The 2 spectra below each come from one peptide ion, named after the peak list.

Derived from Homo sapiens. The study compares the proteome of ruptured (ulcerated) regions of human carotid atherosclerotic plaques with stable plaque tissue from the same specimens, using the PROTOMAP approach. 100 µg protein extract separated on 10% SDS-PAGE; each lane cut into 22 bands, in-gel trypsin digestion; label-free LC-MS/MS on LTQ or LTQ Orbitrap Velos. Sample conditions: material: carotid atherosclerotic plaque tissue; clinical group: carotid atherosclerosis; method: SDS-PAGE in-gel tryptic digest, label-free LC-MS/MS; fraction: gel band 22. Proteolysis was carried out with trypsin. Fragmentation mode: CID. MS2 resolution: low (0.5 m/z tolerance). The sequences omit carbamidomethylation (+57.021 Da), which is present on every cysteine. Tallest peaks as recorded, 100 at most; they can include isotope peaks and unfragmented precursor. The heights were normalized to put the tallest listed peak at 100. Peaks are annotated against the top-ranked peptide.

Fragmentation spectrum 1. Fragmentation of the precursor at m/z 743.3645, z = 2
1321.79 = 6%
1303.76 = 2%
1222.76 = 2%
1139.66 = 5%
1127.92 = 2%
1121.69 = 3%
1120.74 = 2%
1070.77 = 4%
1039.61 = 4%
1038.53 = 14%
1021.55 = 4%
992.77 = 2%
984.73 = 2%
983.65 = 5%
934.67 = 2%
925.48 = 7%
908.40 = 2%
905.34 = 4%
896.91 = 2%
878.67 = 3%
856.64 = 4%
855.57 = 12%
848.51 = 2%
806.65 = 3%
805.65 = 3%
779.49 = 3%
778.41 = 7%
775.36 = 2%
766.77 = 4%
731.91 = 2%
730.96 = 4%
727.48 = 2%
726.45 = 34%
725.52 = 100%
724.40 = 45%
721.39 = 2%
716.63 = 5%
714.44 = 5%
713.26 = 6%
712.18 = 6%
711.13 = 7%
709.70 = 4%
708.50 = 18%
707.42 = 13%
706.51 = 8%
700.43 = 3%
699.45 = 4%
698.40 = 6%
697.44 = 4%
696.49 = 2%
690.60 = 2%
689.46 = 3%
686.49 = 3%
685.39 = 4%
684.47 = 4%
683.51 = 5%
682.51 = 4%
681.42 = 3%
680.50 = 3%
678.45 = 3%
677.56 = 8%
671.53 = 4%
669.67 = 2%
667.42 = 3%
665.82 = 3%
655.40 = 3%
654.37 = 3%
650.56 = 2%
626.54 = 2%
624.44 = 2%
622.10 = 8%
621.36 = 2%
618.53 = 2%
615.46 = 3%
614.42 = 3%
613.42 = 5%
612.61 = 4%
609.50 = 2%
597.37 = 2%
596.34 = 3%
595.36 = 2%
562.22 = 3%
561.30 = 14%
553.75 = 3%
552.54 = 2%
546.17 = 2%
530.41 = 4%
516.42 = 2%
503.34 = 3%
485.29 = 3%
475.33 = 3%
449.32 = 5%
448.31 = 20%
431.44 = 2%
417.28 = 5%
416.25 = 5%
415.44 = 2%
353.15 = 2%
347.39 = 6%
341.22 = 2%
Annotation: 347.39 y3 +TVK; 448.31 y4 +T; 561.30 y5 +I; 708.50 y6 +F; 855.57 y7 +F; 983.65 y8 +Q; 416.25 b4; 503.34 b5 +S; 778.41 b7 +QF; 925.48 b8 +F; 1038.53 b9 +I; 1139.66 b10 +T; 341.22 b3-H2O; 485.29 b5-H2O; 908.40 b8-NH3; 1021.55 b9-NH3; 475.33 a5; 449.32 y4 isotope; 562.22 y5 isotope; 709.70 y6 isotope; 779.49 b7 isotope; 856.64 y7 isotope; 984.73 y8 isotope; 1039.61 b9 isotope
Sequences that fit:
- (fo)-DTNGSQFFITTVK (fairly confident, 85%)
Source protein: Peptidyl-prolyl cis-trans isomerase B (PPIB, P23284)
Location: 146-158

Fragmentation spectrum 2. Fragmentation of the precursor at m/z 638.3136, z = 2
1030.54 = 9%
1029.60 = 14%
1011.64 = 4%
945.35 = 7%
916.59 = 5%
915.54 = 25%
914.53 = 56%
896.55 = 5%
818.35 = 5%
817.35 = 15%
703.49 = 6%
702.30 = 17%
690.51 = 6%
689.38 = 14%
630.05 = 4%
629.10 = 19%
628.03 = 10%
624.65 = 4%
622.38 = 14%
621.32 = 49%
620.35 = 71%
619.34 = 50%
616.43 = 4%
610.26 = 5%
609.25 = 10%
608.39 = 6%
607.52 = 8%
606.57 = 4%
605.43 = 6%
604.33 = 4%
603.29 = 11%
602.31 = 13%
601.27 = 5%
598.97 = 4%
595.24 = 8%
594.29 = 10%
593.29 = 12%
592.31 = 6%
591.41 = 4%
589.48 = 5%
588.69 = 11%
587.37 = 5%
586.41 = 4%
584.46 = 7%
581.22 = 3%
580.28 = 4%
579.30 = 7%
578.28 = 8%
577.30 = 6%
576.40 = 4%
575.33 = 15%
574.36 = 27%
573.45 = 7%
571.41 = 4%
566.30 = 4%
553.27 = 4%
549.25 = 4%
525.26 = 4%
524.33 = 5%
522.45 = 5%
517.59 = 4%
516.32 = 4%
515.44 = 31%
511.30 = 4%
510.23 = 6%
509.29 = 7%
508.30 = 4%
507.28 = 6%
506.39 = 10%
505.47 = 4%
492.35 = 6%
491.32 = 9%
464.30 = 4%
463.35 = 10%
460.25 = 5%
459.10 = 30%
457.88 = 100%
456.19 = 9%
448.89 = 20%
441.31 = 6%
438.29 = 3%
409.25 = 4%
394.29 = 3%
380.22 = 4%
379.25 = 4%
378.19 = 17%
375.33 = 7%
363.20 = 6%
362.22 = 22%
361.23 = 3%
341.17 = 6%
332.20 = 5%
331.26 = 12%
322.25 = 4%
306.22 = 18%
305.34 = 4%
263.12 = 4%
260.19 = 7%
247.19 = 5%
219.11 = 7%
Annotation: 331.26 y3 +PSK; 574.36 y5 +DK; 689.38 y6 +N(deam); 914.53 y8 +PQ; 457.88 y8 2+; 1029.60 y9 +D; 515.44 y9 2+; 247.19 b2 +VF; 362.22 b3 +D; 587.37 b5 +PQ; 702.30 b6 +N(deam); 896.55 y8-H2O; 448.89 y8-H2O 2+; 506.39 y9-H2O 2+; 219.11 a2; 817.35 b7 or y7; 363.20 b3 isotope; 690.51 y6 isotope; 703.49 b6 isotope; 915.54 y8 isotope; 1030.54 y9 isotope
Sequences that fit:
- VFDPQN(deam)DKPSK (confident, 99%)
Source protein: Actin-related protein 2/3 complex subunit 3 (ARPC3, O15145)
Location: 148-158